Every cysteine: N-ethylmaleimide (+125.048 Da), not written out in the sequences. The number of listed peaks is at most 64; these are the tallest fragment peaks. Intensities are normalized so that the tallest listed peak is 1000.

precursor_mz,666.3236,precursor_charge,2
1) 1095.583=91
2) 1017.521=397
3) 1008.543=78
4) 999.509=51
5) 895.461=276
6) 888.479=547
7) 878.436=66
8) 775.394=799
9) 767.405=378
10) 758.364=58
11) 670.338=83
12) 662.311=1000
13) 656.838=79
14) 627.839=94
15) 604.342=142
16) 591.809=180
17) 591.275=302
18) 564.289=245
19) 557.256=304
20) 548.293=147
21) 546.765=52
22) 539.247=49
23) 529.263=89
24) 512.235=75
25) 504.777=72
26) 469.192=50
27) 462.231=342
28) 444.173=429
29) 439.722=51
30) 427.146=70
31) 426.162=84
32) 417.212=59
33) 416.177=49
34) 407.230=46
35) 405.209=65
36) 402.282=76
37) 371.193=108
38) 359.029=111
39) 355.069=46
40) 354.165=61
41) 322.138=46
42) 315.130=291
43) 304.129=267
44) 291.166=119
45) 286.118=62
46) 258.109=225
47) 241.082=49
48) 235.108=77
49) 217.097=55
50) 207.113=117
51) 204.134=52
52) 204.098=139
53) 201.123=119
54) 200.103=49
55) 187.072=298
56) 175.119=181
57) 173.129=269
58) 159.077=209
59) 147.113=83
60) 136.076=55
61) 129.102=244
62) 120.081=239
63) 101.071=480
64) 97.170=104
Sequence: DAQELIAEGNSGK
Est. probability: 99%
Runners-up: nothing close
Modified residues: none; Molecular formula: C54H90N16O23; Theoretical neutral mass: 1330.6365 Da; Matched intensity: 64%; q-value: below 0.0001; Measured neutral mass: 1330.633 Da
Peak annotations: 662.311 (y7), 775.394 (y8), 888.479 (y9), 101.071 (Imm-Q), 444.173 (b4), 1017.521 (y10), 462.231 (y5), 557.256 (b5), 591.275 (y6), 187.072 (b2), 315.130 (b3), 564.289 (y11-H2O^2+), 129.102 (y1-H2O), 258.109 (int QE), 159.077 (a2), 291.166 (y3), 371.193 (int QEL), 529.263 (a5), 426.162 (b4-H2O), 147.113 (y1), 670.338 (b6), 427.146 (b4-NH3), 405.209 (y4), 758.364 (y8-NH3), 204.134 (y2), 999.509 (y10-H2O), 539.247 (b5-H2O), 416.177 (a4), 200.103 (int AQ)
Apparently also in the isolation window: FSSLQYSDKVR (2+), giving 175.119 (y1), 235.108 (b2), 322.138 (b3), 402.282 (y3), 604.342 (y5), 767.405 (y6), 895.461 (y7), 1008.543 (y8), 1095.583 (y9)

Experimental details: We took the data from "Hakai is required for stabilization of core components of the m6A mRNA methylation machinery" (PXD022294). The sample was sourced from Drosophila melanogaster. Sample details: strain: S2R+; material: cells; genotype: control knockdown (lacZ dsRNA). Digestion protease: trypsin. Precursors were fragmented using HCD; instrument: Q Exactive Plus.